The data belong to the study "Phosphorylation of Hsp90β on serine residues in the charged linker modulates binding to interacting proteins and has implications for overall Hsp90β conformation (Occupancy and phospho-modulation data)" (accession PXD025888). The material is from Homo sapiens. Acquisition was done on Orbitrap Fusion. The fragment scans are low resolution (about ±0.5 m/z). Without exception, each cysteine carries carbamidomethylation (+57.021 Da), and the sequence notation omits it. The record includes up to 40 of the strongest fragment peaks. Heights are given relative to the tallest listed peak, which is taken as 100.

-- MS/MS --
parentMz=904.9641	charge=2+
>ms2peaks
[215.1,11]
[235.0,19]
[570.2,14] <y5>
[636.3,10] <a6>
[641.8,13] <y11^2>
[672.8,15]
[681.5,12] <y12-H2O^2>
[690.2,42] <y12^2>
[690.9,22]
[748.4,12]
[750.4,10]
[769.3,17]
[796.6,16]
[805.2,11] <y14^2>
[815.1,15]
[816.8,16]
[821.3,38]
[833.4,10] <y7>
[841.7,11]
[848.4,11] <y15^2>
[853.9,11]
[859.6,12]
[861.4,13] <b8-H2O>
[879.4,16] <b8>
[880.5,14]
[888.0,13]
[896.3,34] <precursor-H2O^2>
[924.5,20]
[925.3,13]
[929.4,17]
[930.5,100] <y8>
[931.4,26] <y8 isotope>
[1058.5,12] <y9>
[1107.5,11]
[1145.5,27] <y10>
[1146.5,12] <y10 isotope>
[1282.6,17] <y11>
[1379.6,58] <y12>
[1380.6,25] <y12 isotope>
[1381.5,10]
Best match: LSQTPHSQPPR(+10.01)PGTCK(+8.01)
Confidence: 0.99
Close rivals: nothing close
PTMs: a heavy SILAC label on R11 and a heavy SILAC label on K16 | Chemical formula: C63[13C]12H123N19[15N]6O24S | Error: +1.0 ppm | Intensity explained: 59% | Bonds covered: 9 of 15 | Source protein: Death domain-associated protein 6 (DAXX, Q9UER7) | Precursor neutral mass: 1807.914 Da